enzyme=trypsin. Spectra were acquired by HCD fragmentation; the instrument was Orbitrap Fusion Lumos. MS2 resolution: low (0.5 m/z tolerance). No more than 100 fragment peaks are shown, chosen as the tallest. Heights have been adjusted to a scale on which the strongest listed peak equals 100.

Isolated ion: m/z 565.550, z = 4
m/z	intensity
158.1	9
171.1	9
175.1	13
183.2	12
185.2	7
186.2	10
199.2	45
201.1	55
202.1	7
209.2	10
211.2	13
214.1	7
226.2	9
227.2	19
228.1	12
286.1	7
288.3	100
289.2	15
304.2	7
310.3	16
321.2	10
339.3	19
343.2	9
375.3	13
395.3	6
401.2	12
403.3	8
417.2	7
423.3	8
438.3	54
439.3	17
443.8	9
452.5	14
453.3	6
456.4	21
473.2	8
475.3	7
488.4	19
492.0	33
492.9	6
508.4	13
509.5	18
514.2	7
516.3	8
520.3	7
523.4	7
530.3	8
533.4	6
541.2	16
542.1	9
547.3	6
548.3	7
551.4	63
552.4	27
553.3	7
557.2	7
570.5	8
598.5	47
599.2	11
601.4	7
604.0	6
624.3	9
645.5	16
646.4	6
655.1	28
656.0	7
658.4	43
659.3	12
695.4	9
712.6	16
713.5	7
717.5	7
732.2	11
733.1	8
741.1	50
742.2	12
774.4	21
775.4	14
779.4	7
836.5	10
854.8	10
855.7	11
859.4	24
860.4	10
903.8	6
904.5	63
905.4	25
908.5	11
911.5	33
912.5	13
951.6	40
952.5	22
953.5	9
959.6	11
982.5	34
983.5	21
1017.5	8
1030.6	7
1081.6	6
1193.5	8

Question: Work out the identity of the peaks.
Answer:
ion	m/z
y1 +R	175.1
y2 +L	288.3
y3 +D	403.3
y4 +I	516.3
y5 +E	645.5
y6 +E	774.4
y7 +H	911.5
y7++	456.4
y8 +A	982.5
y8++	492.0
y9 +V	1081.6
y9++	541.2
y10++ +N	598.5
y11++ +L	655.1
y12++ +D	712.6
y13++ +G	741.1
y17++	1017.5
b2 +KP	226.2
b3 +L	339.3
b4 +V	438.3
b5 +L	551.4
b6 +C[Nethylmaleimide]	779.4
b7 +G	836.5
b8 +D	951.6
b17+++	658.4
y1-NH3	158.1
b2-NH3	209.2
b3-H2O	321.2
a5	523.4
b4 iso1	439.3
b5 iso1	552.4
y5 iso1	646.4
y6 iso1	775.4
y7 iso1	912.5
b8 iso1	952.5
y8 iso1	983.5

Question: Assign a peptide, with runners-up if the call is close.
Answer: KPLVLC[Nethylmaleimide]GDLNVAHEEIDLR
Confidence: confident

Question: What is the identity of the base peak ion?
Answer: The ion at m/z 288.3 is y2, corresponding to the last 2 residues (LR), charge 1+.

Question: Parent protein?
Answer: DNA repair nuclease/redox regulator APEX1 (APEX1, P27695, Homo sapiens), residues 203 to 221; the same sequence is also encoded elsewhere (other genes: 1).